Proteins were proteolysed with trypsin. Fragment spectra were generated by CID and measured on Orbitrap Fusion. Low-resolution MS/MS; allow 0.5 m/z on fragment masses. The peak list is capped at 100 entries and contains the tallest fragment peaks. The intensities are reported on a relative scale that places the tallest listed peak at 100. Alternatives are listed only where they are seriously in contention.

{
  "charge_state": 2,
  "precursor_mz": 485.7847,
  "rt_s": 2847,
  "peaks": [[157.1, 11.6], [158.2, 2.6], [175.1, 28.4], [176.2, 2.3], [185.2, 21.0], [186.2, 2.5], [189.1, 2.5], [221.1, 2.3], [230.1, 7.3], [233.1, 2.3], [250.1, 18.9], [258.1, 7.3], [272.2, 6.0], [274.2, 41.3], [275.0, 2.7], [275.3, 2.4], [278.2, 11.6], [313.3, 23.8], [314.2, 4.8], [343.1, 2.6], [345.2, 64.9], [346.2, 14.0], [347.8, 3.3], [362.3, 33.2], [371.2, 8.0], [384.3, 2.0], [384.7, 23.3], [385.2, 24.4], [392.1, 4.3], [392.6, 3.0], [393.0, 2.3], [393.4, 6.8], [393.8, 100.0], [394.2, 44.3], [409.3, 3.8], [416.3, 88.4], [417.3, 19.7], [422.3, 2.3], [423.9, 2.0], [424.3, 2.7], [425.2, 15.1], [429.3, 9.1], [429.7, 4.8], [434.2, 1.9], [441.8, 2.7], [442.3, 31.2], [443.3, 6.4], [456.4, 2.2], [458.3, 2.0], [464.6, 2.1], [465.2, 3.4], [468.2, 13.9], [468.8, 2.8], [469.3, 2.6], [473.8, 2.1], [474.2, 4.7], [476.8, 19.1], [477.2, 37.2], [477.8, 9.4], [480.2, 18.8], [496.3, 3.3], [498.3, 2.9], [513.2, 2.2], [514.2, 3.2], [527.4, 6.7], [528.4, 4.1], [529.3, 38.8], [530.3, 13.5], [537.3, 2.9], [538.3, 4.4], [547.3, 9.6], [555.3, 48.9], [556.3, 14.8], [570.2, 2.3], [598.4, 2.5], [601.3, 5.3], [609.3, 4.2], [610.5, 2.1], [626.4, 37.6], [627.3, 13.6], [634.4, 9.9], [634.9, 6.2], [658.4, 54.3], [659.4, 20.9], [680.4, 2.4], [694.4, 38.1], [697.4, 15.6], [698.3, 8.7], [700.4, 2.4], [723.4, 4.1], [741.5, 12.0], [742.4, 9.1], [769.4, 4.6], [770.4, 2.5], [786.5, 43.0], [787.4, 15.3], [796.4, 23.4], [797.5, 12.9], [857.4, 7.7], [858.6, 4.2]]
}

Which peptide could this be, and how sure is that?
{"LAQELAAVR": "very strong"}

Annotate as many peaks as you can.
{"a2 or y1-H2O": 157.1, "y1": 175.1, "b2": 185.2, "y2": 274.2, "b3": 313.3, "y3": 345.2, "y7++": 393.8, "y4": 416.3, "y4 isotope": 417.3, "b4-H2O": 424.3, "b4-NH3": 425.2, "y8++": 429.3, "b4": 442.3, "b4 isotope": 443.3, "precursor-H2O++": 476.8, "a5": 527.4, "y5": 529.3, "y5 isotope": 530.3, "b5-H2O": 537.3, "b5-NH3": 538.3, "b5": 555.3, "b5 isotope": 556.3, "a6": 598.4, "b6-NH3": 609.3, "b6-NH3 isotope": 610.5, "b6": 626.4, "b6 isotope": 627.3, "y6": 658.4, "y6 isotope": 659.4, "b7-NH3": 680.4, "b7": 697.4, "b7 isotope": 698.3, "y7-NH3": 769.4, "y7-NH3 isotope": 770.4, "y7": 786.5, "y7 isotope": 787.4, "b8": 796.4, "b8 isotope": 797.5, "y8": 857.4, "y8 isotope": 858.6}

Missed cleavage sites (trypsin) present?
No missed sites.

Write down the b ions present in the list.
b2, b3, b4, b5, b6, b7 and b8.

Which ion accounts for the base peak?
That peak, m/z 393.8, is y7++: the last 7 residues (QELAAVR), charge 2+.